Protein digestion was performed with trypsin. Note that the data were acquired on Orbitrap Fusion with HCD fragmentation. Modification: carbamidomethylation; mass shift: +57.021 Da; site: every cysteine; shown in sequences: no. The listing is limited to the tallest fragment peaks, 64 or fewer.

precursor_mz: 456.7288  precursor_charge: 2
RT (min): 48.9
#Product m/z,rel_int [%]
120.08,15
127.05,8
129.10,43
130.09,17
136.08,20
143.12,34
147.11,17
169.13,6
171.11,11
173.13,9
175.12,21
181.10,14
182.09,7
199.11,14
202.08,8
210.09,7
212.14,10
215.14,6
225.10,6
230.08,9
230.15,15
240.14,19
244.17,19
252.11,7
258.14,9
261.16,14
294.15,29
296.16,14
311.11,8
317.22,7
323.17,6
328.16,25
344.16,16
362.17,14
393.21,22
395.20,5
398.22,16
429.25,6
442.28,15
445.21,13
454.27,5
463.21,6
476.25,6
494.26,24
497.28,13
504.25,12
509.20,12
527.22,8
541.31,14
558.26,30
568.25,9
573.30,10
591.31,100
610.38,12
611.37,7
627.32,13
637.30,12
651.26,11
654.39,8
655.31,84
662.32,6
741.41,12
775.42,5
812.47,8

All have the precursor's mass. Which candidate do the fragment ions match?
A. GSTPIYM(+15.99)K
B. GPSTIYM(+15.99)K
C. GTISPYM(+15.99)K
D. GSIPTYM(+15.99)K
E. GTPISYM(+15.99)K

Answer: D (GSIPTYM(+15.99)K). Match counts for b and y ions: 2 for A, 2 for B, 2 for C, 6 for D and 2 for E.

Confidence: 95%
Fragment annotation: 127.05 = b2-H2O+, 129.10 = y1-H2O+, 130.09 = y1-NH3+, 136.08 = imm. Y, 147.11 = y1+, 230.15 = a3+, 240.14 = b3-H2O+, 258.14 = b3+, 294.15 = y2+, 296.16 = y5-CH4SO++, 328.16 = y5++, 344.16 = int. PTY-H2O, 362.17 = int. PTY, 393.21 = y3-CH4SO+, 494.26 = y4-CH4SO+, 509.20 = int. PTYM(+15.99), 558.26 = y4+, 591.31 = y5-CH4SO+, 637.30 = y5-H2O+, 655.31 = y5+